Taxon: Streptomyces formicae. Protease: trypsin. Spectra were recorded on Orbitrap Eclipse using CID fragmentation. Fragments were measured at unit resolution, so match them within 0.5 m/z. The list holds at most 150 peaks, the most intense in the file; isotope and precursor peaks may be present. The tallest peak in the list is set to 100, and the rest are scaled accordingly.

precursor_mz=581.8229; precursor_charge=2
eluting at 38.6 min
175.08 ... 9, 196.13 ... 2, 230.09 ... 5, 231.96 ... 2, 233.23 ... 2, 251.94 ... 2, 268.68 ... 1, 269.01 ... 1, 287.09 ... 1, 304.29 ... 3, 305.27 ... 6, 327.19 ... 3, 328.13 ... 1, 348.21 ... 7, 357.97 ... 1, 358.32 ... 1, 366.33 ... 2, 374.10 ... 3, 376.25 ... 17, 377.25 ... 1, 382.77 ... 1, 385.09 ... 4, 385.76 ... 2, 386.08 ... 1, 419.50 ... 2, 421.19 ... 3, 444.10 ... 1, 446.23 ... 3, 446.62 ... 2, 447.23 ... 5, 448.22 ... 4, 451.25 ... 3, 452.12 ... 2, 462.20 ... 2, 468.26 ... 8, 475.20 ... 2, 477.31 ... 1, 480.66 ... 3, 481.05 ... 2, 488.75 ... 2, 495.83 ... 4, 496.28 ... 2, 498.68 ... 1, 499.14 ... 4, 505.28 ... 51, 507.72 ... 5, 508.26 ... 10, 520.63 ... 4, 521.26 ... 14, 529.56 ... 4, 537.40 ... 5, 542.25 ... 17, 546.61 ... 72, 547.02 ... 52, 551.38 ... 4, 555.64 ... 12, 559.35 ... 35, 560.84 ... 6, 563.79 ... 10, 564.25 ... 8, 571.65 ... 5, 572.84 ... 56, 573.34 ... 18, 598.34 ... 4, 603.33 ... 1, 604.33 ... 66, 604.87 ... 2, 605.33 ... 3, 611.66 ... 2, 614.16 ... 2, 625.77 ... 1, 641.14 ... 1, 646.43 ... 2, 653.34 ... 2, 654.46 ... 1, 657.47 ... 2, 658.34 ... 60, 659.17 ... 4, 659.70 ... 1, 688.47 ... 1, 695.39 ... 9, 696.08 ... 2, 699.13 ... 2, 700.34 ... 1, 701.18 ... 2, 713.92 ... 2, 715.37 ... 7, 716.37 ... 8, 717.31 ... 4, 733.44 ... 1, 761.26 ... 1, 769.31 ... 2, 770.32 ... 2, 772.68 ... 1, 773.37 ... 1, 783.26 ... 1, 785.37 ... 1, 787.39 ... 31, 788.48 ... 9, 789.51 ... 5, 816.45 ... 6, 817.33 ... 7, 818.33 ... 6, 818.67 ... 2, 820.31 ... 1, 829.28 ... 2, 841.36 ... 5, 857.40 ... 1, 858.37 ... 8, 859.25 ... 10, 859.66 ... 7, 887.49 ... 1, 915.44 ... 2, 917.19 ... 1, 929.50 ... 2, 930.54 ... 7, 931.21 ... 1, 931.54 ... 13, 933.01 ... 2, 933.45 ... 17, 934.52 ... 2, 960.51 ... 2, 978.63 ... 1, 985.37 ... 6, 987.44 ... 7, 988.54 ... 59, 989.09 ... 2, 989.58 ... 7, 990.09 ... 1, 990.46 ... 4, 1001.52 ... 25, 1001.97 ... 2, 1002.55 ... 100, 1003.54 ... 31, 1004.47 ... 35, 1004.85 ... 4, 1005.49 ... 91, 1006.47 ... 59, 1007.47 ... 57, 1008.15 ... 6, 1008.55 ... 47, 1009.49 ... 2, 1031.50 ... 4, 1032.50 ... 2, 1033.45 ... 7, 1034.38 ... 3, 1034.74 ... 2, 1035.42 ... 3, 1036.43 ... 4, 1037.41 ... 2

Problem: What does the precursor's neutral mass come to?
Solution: Computed: 1161.631 Da. Method: (m/z − 1.00728) × 2.

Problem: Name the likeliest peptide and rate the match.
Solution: [TMTpro]-AEVPSAER (confidence 0.99)

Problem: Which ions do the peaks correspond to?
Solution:
| m/z | ion |
|---|---|
| 175.08 | y1 +R |
| 304.29 | y2 +E |
| 559.35 | y5 +PSA |
| 658.34 | y6 +V |
| 787.39 | y7 +E |
| 376.25 | b1 +[TMTpro]-A |
| 505.28 | b2 +E |
| 604.33 | b3 +V |
| 788.48 | b5 +PS |
| 988.54 | b7 +AE |
| 542.25 | y5-NH3 |
| 348.21 | a1 |
| 960.51 | a7 |
| 572.84 | precursor-H2O 2+ |
| 377.25 | b1 isotope |
| 659.17 | y6 isotope |
| 789.51 | b5 isotope |

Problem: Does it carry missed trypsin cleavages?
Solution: No.

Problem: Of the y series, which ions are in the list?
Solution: y1, y2, y5, y6 and y7.

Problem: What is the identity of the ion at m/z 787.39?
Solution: Ion y7 is the peak at m/z 787.39: the last 7 residues (EVPSAER), charge 1+.

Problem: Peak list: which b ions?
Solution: b1, b2, b3, b5 and b7.